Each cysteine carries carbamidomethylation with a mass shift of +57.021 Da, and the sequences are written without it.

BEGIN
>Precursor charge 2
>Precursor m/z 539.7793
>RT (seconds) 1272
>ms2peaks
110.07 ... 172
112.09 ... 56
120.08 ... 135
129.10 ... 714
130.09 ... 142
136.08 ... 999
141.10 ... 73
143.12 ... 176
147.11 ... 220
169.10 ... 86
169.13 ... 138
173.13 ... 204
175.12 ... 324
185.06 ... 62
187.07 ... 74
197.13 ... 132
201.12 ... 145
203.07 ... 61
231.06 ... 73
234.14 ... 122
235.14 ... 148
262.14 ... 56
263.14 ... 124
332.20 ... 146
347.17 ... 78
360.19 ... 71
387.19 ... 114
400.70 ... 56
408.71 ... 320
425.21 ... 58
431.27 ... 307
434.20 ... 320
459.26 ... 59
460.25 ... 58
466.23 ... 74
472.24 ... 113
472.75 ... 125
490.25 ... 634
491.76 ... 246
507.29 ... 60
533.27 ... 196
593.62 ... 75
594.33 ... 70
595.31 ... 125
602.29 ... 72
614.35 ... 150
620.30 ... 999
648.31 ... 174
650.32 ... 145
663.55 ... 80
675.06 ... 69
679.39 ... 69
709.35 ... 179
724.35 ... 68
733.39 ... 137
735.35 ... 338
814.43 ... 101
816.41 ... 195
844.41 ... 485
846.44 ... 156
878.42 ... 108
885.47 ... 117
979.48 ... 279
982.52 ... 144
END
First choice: VYT[Dehydrated]LSVSGDR
Reliability: 0.90
Lower-ranked matches: none found
Mods: dehydration on T3; Calculated mass: 1077.5455 Da; Precursor error: -1.3 ppm; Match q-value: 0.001; Organism: Homo sapiens; Observed mass: 1077.544 Da
Peak identities:
  112.09 imm(R-NH3)
  136.08 imm(Y)
  169.13 int. T[Dehydrated]L-CO
  173.13 int. LS-CO
  175.12 y1
  197.13 int. T[Dehydrated]L
  201.12 int. LS
  235.14 a2
  263.14 b2
  347.17 y3
  360.19 int. YT[Dehydrated]L
  408.71 y8++
  431.27 a4
  434.20 y4
  459.26 b4
  490.25 y9++
  533.27 y5
  602.29 y6-H2O
  620.30 y6
  733.39 y7
  816.41 y8
  979.48 y9

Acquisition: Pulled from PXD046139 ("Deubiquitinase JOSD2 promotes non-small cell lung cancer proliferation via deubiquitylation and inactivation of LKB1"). The sample comes from Homo sapiens. Recorded for this sample: material: cell lysate affinity pull-down. Proteins were subjected to digestion with trypsin. The peptide ions were fragmented by HCD; the mass spectrometer was Q Exactive Plus.